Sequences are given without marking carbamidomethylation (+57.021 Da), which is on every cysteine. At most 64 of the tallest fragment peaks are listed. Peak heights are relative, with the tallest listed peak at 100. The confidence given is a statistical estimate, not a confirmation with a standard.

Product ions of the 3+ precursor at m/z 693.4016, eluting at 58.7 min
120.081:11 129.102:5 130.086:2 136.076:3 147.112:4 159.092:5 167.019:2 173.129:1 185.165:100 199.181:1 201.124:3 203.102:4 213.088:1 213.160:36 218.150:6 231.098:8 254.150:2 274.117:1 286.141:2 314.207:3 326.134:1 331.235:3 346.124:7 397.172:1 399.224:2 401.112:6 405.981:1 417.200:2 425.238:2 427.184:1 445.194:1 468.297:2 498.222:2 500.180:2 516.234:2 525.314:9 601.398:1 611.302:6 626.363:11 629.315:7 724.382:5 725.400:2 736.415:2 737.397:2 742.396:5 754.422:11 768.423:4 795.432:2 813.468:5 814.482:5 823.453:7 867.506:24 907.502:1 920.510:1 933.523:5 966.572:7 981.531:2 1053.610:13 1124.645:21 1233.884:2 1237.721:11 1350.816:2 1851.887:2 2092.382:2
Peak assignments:
185.165 → a2
213.160 → b2
867.506 → y8
1124.645 → y11
1053.610 → y10
1237.721 → y12
626.363 → y6
754.422 → y7
525.314 → y5
231.098 → int. TE
966.572 → y9
346.124 → int. TED
823.453 → b8-H2O
218.150 → y2
933.523 → y18(2+)
129.102 → y1-H2O
203.102 → int. TE-CO
147.112 → y1
331.235 → y3
314.207 → b3
201.124 → y2-NH3
468.297 → y4
130.086 → y1-NH3
425.238 → b4-H2O
286.141 → int. DVA
1350.816 → y13
737.397 → y7-NH3
399.224 → int. DVAL
736.415 → y7-H2O
213.088 → int. TE-H2O
445.194 → int. VTED
Shortlist:
1) LVTEDVALLASVIQTGHLAK (prob. 98%)
Modifications: none
Calculated mass: 2077.1783 Da
Taxon: Homo sapiens
Precursor neutral mass: 2077.183 Da
Stretches of unproven order: L1-V2, E4-A7

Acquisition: This one is from Homo sapiens. Fragmentation technique: HCD.